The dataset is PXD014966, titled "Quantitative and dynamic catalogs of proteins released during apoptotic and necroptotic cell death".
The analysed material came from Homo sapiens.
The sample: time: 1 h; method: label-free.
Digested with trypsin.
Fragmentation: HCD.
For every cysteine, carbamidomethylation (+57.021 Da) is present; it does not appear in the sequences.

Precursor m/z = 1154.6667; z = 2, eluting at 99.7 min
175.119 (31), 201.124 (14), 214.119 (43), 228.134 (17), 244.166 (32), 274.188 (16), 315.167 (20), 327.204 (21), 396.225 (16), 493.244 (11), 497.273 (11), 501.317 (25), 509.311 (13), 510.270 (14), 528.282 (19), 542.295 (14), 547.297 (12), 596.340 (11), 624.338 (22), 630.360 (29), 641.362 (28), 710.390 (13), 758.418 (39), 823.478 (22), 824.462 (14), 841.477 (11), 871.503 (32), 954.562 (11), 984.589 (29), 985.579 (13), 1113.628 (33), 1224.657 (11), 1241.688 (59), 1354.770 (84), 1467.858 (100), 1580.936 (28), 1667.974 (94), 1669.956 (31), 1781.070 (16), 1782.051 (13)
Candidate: VNISNISIIIQELLQENIVR (confidence 99%)
Calculated monoisotopic mass: 2307.3162 Da; Explained intensity: 83%; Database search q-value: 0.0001; From protein: Pre-mRNA-splicing factor CWC22 homolog (CWC22, Q9HCG8); Protein's organism: Homo sapiens
Peak annotations: {"175.119": "y1", "201.124": "IS internal", "214.119": "b2", "228.134": "NI internal", "274.188": "y2", "315.167": "NIS internal", "327.204": "b3", "396.225": "b4-H2O", "501.317": "y4", "510.270": "b5-H2O", "528.282": "b5", "624.338": "b6-NH3", "630.360": "y5", "641.362": "b6", "710.390": "b7-H2O", "758.418": "y6", "824.462": "b8-NH3", "841.477": "b8", "871.503": "y7", "954.562": "b9", "984.589": "y8", "1113.628": "y9", "1224.657": "y10-NH3", "1241.688": "y10", "1354.770": "y11", "1467.858": "y12", "1580.936": "y13", "1667.974": "y14", "1781.070": "y15"}